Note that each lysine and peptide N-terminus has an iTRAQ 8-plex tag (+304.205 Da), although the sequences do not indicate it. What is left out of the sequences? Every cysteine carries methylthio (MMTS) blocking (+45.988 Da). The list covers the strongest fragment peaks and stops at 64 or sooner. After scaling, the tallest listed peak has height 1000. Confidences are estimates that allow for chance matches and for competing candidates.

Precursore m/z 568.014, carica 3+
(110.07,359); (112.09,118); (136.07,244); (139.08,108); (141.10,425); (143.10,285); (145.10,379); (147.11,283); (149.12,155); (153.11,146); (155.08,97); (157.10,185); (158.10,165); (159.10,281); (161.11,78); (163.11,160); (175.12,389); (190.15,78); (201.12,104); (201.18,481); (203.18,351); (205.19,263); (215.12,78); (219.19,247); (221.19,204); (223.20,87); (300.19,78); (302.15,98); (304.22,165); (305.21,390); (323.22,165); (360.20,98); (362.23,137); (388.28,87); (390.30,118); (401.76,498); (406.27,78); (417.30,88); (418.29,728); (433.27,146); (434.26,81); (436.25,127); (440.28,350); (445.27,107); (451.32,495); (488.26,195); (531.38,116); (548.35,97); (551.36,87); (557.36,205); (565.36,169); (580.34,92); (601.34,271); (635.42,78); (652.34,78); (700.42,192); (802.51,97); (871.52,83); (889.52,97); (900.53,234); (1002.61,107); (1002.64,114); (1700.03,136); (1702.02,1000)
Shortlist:
#1 LRLDSIVIQQGR (very high, 99%)
Modified residues: only the fixed ones
Chemical formula: C67[13C]7H132N23[15N]O21
Calculated monoisotopic mass: 1701.0204 Da
Cleavages seen: 8 of 11
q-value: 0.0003
Observed mass: 1701.020 Da
Stretches of unproven order: R2-D4, Q10-G11
Peak annotations: 175.12 (y1+), 360.20 (y3+), 488.26 (y4+), 601.34 (y5+), 700.42 (y6+), 900.53 (y8+), 418.29 (b1+), 802.51 (b4+), 401.76 (b4++), 445.27 (b5++), 1002.64 (b6+), 551.36 (b7++), 158.10 (y1-NH3+), 215.12 (y2-NH3+), 557.36 (b2-NH3+), 871.52 (b5-H2O+), 390.30 (a1+), 1702.02 (prec+), 300.19 (int SIV), 112.09 (Imm-R-NH3)

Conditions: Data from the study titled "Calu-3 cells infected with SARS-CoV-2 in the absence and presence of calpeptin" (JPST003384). Taxon: Homo sapiens. Conditions of this sample: strain: Calu-3; material: cells. The proteins had been digested by trypsin. Spectra from TripleTOF 5600.